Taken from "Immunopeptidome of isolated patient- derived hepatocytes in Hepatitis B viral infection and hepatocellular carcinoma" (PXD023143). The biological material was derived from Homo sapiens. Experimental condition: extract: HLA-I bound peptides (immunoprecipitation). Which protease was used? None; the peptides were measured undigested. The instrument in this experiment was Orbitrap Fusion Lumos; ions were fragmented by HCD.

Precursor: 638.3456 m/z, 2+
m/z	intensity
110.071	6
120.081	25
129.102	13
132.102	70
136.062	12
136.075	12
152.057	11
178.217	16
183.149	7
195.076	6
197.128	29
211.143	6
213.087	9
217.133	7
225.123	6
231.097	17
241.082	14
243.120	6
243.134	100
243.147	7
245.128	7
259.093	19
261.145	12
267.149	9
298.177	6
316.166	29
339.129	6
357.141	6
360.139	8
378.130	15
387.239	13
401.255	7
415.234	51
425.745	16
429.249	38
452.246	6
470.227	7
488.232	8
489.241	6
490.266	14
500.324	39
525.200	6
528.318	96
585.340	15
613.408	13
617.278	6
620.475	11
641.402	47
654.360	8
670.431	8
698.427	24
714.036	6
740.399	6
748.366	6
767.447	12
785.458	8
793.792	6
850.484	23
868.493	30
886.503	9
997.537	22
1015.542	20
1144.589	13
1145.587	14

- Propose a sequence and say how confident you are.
  LPFAVIGSTEEL [confident]

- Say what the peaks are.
  132.10: y1, 261.15: y2, 748.37: y7, 211.14: b2, 429.25: b4, 528.32: b5, 641.40: b6, 698.43: b7, 785.46: b8, 886.50: b9, 1015.54: b10, 1144.59: b11, 243.13: y2-H2O, 617.28: y6-H2O, 767.45: b8-H2O, 868.49: b9-H2O, 997.54: b10-H2O, 183.15: a2, 401.26: a4, 500.32: a5, 613.41: a6, 670.43: a7, 213.09: internal TE-H2O, 217.13: internal PF-CO, 231.10: internal TE, 241.08: internal EE-H2O, 245.13: internal PF, 259.09: internal EE, 316.17: internal PFA, 360.14: internal TEE, 415.23: internal PFAV, 585.34: internal PFAVIG, 120.08: F immonium, 1145.59: b11 M+1

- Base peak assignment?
  The m/z 243.134 peak is y2-H2O, meaning the last 2 residues (EL), charge 1+ after loss of water.

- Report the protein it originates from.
  Septin-6 (SEPTIN6, Q14141), residues 233 to 244.

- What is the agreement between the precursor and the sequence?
  Expected m/z 638.3452; deviation +0.6 ppm.

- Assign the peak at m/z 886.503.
  Ion b9 is the peak at m/z 886.503: the first 9 residues (LPFAVIGST), charge 1+.